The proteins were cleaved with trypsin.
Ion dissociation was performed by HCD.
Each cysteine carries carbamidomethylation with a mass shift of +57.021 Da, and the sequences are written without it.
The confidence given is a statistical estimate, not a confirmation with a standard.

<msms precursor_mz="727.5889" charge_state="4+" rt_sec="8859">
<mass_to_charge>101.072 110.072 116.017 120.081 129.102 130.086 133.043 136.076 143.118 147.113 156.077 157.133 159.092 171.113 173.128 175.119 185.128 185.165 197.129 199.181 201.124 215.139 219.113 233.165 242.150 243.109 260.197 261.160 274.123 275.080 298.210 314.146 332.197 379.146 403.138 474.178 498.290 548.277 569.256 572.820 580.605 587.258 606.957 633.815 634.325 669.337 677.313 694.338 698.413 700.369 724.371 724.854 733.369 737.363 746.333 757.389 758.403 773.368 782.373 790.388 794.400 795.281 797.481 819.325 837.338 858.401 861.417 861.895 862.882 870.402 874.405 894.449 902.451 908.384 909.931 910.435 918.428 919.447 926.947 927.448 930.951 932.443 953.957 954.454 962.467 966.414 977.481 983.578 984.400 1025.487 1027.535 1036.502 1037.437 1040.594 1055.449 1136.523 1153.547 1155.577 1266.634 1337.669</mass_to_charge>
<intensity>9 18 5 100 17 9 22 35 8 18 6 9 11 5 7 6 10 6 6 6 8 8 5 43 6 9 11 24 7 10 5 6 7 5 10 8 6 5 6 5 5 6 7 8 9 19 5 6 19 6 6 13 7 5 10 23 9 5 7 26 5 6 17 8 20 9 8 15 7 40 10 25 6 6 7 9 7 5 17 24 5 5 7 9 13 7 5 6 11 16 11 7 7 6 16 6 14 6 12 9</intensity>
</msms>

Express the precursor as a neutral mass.
Applying (m/z − 1.00728) × 4 yields 2906.326 Da.

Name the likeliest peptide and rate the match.
LFATDECFAICNQALQMHGGYGYLK (99%)

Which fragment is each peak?
y1 +K 147.113, y2 +L 260.197, y6 700.369, y7 +G 757.389, y8 +H 894.449, y9 +M 1025.487, y10 +Q 1153.547, y11 +L 1266.634, y11^2 633.815, y12 +A 1337.669, y12^2 669.337, y13^2 +Q 733.369, y14^2 +N 790.388, y15^2 +C 870.402, y15^3 580.605, y16^2 +I 926.947, y17^2 +A 962.467, b2 +LF 261.160, b3 +A 332.197, b5 +TD 548.277, b6 +E 677.313, b7 +C 837.338, b9 +FA 1055.449, y1-18 129.102, y1-17 130.086, y10-17 1136.523, y13-17^2 724.854, y15-17^2 861.895, y16-17^2 918.428, y17-17^2 953.957, b9-18 1037.437, a2 233.165, int. AI-28 157.133, int. AI 185.128, int. FA 219.113, int. LQ 242.150, int. NQ 243.109, int. IC 274.123, int. CN 275.080, int. NQA 314.146, int. CFA 379.146, int. CNQ 403.138, int. CNQA 474.178, imm. Q 101.072, imm. H 110.072, imm. F 120.081, imm. C(cam) 133.043, imm. Y 136.076, y16^2 M+1 927.448, y17-17^2 M+1 954.454

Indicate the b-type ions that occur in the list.
b2, b3, b5, b6, b7 and b9.

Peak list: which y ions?
y1, y2, y6, y7, y8, y9, y10, y11, y12, y13, y14, y15, y16 and y17.

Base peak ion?
At m/z 120.081 the ion is imm. F, which denotes the immonium ion of phenylalanine.

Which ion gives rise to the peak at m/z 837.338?
m/z 837.338: b7, the first 7 residues (LFATDEC), charge 1+.